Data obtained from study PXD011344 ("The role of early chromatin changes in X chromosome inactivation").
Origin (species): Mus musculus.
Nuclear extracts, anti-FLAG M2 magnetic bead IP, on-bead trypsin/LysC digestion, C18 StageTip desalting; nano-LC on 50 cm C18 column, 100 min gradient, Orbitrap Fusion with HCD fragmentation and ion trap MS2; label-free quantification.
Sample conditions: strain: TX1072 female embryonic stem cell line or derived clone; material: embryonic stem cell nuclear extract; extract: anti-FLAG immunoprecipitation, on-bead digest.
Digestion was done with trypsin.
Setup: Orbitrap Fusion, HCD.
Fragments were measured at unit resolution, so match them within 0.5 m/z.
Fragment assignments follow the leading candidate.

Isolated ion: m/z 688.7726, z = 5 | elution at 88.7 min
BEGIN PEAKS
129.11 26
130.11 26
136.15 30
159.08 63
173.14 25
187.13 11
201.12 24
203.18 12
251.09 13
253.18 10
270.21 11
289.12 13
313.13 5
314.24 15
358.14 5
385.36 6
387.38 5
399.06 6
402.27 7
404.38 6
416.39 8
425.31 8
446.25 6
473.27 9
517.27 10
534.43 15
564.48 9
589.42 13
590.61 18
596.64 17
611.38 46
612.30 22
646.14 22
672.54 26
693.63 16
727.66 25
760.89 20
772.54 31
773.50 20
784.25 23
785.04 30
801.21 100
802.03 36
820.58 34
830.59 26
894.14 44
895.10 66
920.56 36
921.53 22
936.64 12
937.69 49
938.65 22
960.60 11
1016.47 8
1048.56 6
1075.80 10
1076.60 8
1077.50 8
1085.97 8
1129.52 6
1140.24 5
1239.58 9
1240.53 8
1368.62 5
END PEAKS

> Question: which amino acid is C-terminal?
K, that is, lysine.

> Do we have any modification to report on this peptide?
No, none.

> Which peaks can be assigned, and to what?
  289.12 y3
  402.27 y4
  473.27 y5
  387.38 y7²⁺
  830.59 y8
  672.54 y12²⁺
  772.54 y14²⁺
  801.21 y15²⁺
  534.43 y15³⁺
  894.14 y16²⁺
  596.64 y16³⁺
  937.69 y17²⁺
  1075.80 y19²⁺
  270.21 b2
  611.38 b5
  404.38 b7²⁺
  1048.56 b9
  589.42 b10²⁺
  646.14 b11²⁺
  727.66 b12²⁺
  784.25 b13²⁺
  129.11 y1-H2O
  130.11 y1-NH3
  201.12 y2-NH3
  385.36 y4-NH3
  253.18 b2-NH3
  920.56 b8 or b15²⁺
  136.15 immonium Y
  159.08 immonium W
  612.30 b5 iso1

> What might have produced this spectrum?
LRPEDPVLKELYLSWGSILERDGHYAIAAK
Match confidence: very high
Alternatives: none

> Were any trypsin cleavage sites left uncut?
Missed cleavage count: 2; located after K9 and R21.

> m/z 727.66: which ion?
The annotation at m/z 727.66 is b12²⁺, which stands for the first 12 residues (LRPEDPVLKELY), charge 2+.

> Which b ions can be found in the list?
b2, b5, b7, b9, b10, b11, b12 and b13.